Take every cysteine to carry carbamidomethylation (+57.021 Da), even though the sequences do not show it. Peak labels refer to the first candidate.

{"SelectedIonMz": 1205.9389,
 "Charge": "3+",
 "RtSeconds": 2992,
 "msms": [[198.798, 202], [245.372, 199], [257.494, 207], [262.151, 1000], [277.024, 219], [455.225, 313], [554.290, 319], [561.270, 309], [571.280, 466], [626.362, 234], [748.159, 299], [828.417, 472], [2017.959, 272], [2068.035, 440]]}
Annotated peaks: y2+ = 262.151; y5+ = 571.280; y8+ = 828.417; y19+ = 2068.035; b7+ = 554.290; internal PAGSAA = 455.225
Candidate sequences: {"VPAGSAAVFPCIASGYPTPDISWSKLDGSLPPDSR": "60%"}
Measured neutral mass: 3614.795 Da

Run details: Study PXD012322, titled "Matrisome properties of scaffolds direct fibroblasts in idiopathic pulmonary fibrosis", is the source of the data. Organism: Homo sapiens. Experimental condition: clinical group: healthy. Protein digestion was performed with trypsin. Fragmentation: HCD; instrument: Q Exactive.